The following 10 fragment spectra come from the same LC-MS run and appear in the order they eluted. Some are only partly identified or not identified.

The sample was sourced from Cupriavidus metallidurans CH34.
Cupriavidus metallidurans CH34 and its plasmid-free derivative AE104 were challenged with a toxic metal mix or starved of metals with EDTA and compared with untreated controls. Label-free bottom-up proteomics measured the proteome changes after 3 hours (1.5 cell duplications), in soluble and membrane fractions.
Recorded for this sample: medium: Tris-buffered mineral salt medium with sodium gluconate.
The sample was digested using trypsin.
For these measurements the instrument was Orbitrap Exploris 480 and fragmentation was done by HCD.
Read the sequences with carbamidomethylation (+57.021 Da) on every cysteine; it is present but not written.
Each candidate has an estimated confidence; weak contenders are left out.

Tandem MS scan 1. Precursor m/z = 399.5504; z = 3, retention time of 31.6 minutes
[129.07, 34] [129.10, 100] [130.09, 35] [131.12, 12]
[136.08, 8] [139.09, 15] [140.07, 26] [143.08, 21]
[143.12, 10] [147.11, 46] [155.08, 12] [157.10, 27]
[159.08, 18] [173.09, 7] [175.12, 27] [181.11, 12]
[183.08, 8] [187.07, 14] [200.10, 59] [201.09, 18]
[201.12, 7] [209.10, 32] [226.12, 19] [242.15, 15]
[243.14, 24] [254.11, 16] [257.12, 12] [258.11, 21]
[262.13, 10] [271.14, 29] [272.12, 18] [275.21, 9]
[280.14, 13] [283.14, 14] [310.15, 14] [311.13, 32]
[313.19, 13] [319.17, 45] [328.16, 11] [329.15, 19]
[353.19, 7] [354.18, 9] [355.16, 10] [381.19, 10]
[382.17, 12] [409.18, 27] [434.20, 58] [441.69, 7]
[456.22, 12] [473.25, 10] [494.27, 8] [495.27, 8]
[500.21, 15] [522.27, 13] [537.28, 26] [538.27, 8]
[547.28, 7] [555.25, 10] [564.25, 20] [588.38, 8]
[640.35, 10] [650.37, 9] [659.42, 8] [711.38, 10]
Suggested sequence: LSHAAGLIDGSR 85%
Explained intensity: 15%; Bonds covered: 6 of 11; Source protein: DNA repair protein RecN (recN, Q1LPP2); Location: 221-232; Observed mass: 1195.629 Da
Marked peaks:
ion	m/z
y1	175.12
b2	201.12
y3	319.17
y4	434.20
b6	537.28
y5	547.28
b7	650.37

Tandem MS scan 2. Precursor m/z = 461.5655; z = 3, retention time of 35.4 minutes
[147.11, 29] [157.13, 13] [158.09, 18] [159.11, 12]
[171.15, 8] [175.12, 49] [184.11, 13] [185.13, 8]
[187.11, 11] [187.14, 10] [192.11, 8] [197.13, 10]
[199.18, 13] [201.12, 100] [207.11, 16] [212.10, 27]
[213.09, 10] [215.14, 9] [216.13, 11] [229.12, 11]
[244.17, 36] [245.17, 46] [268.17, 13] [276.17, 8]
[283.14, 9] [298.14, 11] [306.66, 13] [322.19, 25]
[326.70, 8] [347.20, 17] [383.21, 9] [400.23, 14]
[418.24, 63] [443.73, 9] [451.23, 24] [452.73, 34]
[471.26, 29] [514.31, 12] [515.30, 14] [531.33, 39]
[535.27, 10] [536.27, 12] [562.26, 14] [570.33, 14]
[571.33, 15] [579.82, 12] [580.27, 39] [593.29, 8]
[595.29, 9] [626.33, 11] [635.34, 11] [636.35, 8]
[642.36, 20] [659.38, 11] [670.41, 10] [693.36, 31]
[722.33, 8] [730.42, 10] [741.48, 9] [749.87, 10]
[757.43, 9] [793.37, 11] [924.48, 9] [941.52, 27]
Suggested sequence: YAIELAEGHSHR 65%
Observed mass: 1381.675 Da
Marked peaks:
ion	m/z
y1-NH3	158.09
y1	175.12
a2	207.11
y4	536.27
y5	593.29
y6	722.33
y7	793.37

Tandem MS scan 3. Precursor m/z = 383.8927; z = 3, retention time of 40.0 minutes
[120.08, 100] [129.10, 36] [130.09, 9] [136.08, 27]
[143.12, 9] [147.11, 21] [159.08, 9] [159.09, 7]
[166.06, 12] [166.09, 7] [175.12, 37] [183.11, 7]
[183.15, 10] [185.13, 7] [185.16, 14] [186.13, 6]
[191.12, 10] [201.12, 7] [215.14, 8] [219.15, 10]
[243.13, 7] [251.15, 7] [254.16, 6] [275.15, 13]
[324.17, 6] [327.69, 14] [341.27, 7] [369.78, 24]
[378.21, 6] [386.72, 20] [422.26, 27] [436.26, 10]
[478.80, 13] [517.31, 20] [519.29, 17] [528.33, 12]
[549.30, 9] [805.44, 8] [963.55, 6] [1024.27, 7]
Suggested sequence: no reliable match
Observed mass: 1148.656 Da

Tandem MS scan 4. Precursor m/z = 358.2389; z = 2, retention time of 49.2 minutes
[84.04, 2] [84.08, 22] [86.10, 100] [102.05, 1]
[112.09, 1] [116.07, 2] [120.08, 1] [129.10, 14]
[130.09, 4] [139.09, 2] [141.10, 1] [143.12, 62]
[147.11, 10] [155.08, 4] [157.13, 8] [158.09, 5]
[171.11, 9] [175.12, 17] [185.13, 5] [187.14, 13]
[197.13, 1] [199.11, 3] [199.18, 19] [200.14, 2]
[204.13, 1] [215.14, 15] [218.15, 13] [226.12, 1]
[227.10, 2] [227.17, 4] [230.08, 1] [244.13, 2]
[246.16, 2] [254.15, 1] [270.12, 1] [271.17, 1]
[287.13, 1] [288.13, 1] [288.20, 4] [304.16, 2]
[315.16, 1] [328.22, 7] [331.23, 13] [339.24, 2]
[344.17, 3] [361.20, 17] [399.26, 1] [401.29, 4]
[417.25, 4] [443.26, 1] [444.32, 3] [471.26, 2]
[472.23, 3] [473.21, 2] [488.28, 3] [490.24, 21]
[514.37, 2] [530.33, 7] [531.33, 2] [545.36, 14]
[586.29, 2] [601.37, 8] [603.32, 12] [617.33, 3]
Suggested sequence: GITILAK 85%
Explained intensity: 68%; Bonds covered: 5 of 6; Source protein: Large ribosomal subunit assembly factor BipA (bipA, Q1LLS3); Location: 53-59; Observed mass: 714.463 Da
Marked peaks:
ion	m/z
Imm-K-NH3	84.08
Imm-L/I	86.10
y1-H2O	129.10
y1-NH3	130.09
a2	143.12
y1	147.11
int(LA-CO)	157.13
b2	171.11
int(LA)	185.13
int(IT-CO)	187.14
int(IT-H2O)	197.13
int(IL-CO)	199.18
y2-H2O	200.14
int(IT)	215.14
y2	218.15
int(IL)	227.17
b3-H2O	254.15
int(ITI)	328.22
y3	331.23
int(TILA)	399.26
y4	444.32
y5	545.36

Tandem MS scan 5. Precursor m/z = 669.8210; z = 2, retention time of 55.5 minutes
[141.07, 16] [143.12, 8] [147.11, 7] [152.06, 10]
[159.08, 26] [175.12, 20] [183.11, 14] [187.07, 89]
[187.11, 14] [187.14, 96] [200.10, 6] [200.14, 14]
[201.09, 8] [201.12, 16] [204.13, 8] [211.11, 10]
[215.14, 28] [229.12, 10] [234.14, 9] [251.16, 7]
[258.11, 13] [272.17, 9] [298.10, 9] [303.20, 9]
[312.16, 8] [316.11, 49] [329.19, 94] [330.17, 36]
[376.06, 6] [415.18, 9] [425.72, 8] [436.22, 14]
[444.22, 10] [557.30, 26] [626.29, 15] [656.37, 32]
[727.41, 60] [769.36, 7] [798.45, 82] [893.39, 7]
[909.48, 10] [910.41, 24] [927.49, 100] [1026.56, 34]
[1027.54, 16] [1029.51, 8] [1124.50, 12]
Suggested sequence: TLDVGGTCVAMSK 80%
Observed mass: 1337.627 Da
Marked peaks:
ion	m/z
y1	147.11
a2	187.14
b2	215.14
y2	234.14
b3-H2O	312.16
b3	330.17
y4	436.22
y9-NH3	893.39
y9	910.41
y11	1124.50

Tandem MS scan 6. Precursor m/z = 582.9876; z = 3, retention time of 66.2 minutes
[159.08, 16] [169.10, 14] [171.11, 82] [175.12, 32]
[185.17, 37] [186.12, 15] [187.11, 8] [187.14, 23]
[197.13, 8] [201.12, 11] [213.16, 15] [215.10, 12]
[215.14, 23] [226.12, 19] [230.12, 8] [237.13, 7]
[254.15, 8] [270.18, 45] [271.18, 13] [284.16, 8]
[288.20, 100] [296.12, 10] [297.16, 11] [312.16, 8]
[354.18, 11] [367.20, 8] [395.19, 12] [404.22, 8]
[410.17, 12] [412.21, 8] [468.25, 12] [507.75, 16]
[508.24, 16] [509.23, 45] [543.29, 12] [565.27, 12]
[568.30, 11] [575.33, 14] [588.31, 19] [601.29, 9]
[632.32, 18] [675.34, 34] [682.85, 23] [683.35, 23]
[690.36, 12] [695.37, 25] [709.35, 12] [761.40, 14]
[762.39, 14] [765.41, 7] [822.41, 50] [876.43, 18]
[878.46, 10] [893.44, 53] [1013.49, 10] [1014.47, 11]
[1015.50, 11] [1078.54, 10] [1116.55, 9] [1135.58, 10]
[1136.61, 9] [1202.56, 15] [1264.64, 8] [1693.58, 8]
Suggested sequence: no reliable match
Observed mass: 1745.941 Da

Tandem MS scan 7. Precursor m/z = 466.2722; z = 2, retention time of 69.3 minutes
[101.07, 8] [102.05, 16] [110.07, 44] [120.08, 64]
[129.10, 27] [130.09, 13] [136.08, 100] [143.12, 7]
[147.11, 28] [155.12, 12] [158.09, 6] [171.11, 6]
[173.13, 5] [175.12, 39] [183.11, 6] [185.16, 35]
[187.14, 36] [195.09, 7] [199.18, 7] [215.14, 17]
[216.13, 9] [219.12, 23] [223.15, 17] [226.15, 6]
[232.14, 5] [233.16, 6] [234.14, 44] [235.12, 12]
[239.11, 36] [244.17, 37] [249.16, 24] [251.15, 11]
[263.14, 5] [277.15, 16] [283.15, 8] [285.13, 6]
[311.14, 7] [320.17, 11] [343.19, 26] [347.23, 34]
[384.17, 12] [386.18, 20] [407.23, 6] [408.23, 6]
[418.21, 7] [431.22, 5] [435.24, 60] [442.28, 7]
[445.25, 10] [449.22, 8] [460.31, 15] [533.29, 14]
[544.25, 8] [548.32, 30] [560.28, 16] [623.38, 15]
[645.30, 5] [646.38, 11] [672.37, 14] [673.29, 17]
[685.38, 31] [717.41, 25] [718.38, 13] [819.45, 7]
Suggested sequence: TLALGVAMR 65%
Observed mass: 930.530 Da
Marked peaks:
ion	m/z
y1-NH3	158.09
y1	175.12
a2	187.14
b2	215.14
y5	533.29
y7	717.41

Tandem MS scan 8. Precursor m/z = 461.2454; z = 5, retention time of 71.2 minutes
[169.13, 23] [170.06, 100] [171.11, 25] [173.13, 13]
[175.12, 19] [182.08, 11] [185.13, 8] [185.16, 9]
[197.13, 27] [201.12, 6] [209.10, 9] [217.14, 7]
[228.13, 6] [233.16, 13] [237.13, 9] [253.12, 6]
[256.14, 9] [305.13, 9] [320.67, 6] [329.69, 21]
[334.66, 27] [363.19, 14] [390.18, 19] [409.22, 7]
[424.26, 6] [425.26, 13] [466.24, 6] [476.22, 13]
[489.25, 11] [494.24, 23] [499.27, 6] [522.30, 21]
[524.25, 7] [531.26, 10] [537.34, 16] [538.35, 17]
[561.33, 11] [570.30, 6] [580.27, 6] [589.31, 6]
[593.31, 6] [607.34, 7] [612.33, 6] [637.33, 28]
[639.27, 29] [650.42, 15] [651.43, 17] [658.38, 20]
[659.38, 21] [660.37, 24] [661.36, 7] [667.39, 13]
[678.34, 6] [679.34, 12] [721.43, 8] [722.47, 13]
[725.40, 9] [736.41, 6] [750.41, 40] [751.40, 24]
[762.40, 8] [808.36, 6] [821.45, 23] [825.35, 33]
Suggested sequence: RSYSIATPPHEEGPIELHIR 90%
Explained intensity: 15%; Bonds covered: 7 of 19; Source protein: Ferredoxin:Oxidoreductase FAD/NAD(P)-binding:Oxidoreductase FAD-binding region (Rmet_2861, Q1LJE2); Location: 148-167; Observed mass: 2301.191 Da
Marked peaks:
ion	m/z
y1	175.12
b3-NH3	390.18
y3	425.26
a4	466.24
b4-H2O	476.22
b4	494.24
y4	538.35
b5-H2O	589.31
y5	667.39
b6	678.34
y13++	762.40
Looks chimeric with: VALDFVTR [z=2] - b2 171.11, y4 522.30, y5 637.33, y6 750.41, y7 821.45

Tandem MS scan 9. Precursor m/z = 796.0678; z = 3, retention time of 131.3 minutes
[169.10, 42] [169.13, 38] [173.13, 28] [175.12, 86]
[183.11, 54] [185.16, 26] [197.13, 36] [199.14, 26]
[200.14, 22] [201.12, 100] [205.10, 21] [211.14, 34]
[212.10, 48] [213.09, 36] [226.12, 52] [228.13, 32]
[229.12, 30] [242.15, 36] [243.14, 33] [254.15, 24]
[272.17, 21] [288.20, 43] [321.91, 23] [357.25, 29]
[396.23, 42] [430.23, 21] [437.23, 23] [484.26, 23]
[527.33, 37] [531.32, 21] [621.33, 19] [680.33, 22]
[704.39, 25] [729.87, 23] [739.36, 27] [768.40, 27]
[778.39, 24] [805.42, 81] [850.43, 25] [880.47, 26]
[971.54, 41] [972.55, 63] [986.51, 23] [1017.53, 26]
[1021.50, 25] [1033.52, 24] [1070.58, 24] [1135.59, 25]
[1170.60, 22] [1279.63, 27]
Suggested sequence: unassigned
Observed mass: 2385.182 Da

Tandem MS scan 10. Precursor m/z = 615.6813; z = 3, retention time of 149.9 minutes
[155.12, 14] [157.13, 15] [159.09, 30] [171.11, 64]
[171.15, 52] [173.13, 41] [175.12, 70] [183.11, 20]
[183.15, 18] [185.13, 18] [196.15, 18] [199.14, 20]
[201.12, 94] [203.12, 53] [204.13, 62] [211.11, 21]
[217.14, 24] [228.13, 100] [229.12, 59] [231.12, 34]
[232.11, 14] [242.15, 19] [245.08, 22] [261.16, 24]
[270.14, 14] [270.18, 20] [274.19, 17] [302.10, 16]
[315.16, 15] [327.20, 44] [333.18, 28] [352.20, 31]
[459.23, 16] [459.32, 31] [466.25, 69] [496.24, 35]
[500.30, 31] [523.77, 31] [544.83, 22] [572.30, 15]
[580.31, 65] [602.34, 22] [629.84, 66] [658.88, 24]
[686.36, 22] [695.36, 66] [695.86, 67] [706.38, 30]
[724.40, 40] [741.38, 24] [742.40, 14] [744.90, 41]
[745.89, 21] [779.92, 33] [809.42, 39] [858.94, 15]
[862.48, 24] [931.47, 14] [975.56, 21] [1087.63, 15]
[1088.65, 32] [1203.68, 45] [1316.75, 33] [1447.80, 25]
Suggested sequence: unassigned
Observed mass: 1844.022 Da